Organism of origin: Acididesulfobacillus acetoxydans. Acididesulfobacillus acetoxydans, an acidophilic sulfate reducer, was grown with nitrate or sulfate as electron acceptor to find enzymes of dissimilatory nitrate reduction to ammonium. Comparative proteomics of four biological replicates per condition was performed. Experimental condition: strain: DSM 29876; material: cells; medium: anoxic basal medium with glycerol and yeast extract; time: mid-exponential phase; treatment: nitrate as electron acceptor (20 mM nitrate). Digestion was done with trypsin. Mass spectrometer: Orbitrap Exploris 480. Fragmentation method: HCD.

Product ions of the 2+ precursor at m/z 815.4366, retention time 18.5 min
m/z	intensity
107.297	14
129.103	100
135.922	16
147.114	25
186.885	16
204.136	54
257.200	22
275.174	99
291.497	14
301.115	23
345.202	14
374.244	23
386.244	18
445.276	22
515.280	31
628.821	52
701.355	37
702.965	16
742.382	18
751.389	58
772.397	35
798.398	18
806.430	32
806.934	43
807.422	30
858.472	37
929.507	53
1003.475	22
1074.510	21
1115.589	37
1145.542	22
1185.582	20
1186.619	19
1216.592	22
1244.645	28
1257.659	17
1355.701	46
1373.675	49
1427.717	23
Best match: KKEEWAGNLEAVAGK (secure, 99%)
Mods: none; Formula: C72H116N20O23; Mass error: +3.9 ppm; Share of listed intensity explained: 75%; Bond coverage: 11 of 14; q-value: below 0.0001; Protein match: Nuclease SbcCD subunit C (DEACI_0396, A0A8S0VVR2); Position in protein: 384-398; Organism: Acididesulfobacillus acetoxydans; Neutral mass: 1628.859 Da; Residues the ladder does not order: G7-E10
Matched peaks: 129.103 (y1-18), 147.114 (y1), 204.136 (y2), 257.200 (b2), 275.174 (y3), 374.244 (y4), 386.244 (b3), 445.276 (y5), 515.280 (b4), 628.821 (b11^2+), 701.355 (b5), 742.382 (b14^2+), 751.389 (y14^2+), 772.397 (b6), 806.430 (precursor-18^2+), 806.934 (precursor-17^2+), 858.472 (y9), 929.507 (y10), 1115.589 (y11), 1185.582 (b10), 1244.645 (y12), 1355.701 (b12), 1373.675 (y13)